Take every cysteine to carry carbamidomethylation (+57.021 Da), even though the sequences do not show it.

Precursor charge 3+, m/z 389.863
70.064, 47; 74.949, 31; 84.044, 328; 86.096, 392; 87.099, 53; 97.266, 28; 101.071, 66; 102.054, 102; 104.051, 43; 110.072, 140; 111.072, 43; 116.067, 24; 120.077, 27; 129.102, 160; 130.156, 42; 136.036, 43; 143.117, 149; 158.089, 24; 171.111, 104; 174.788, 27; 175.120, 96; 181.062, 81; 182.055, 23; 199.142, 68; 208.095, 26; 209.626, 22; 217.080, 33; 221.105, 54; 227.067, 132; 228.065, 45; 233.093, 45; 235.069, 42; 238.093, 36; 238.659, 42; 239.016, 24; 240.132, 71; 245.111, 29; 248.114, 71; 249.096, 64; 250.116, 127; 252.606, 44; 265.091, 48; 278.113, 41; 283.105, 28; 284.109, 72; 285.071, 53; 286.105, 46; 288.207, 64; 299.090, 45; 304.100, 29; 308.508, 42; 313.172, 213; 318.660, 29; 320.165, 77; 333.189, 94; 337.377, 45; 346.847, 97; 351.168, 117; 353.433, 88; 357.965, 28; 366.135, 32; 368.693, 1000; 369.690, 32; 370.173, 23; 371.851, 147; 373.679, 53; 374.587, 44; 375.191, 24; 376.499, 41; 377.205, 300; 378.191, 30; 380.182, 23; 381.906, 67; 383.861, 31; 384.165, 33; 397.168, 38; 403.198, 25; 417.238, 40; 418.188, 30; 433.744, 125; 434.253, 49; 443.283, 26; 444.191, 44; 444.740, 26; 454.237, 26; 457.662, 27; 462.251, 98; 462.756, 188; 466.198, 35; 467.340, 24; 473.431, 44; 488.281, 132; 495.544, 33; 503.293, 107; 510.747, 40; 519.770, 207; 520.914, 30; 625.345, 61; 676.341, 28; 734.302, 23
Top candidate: EDGIQHAEIR, 99%
Modifications: none; Cleavages seen: 9 of 9; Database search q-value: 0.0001; Protein match: succinate dehydrogenase (sdhA, I3R8D5); Species: Haloferax mediterranei; Neutral mass: 1166.567 Da
What each peak is: {"175.120": "y1", "288.207": "y2", "417.238": "y3", "488.281": "y4", "625.345": "y5", "313.172": "y5++", "377.205": "y6++", "433.744": "y7++", "462.251": "y8++", "308.508": "y8+++", "519.770": "y9++", "346.847": "y9+++", "368.693": "y6-NH3++", "227.067": "b2-H2O", "397.168": "b4-H2O", "734.302": "b7-NH3", "102.054": "a1", "217.080": "a2", "383.861": "precursor-H2O+++", "143.117": "internal GI-CO", "171.111": "internal GI", "84.044": "imm E-H2O", "86.096": "imm L/I", "101.071": "imm Q", "110.072": "imm H", "87.099": "imm L/I 13C"}

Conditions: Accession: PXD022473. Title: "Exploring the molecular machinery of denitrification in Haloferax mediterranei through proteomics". Species: Haloferax mediterranei ATCC 33500. Sample conditions: strain: R-4 (ATCC 33500); material: membrane fraction (detergent micelles); genotype: wild type; treatment: anaerobic with 50 mM nitrate (denitrifying); time: 6 days anaerobic incubation; medium: 20% salt water with 0.5% yeast extract; extract: Triton X-100 solubilised membrane proteins; method: reversed-phase peptide LC, positive ESI QTOF, Auto MS/MS. enzyme=trypsin. The method of fragmentation was CID.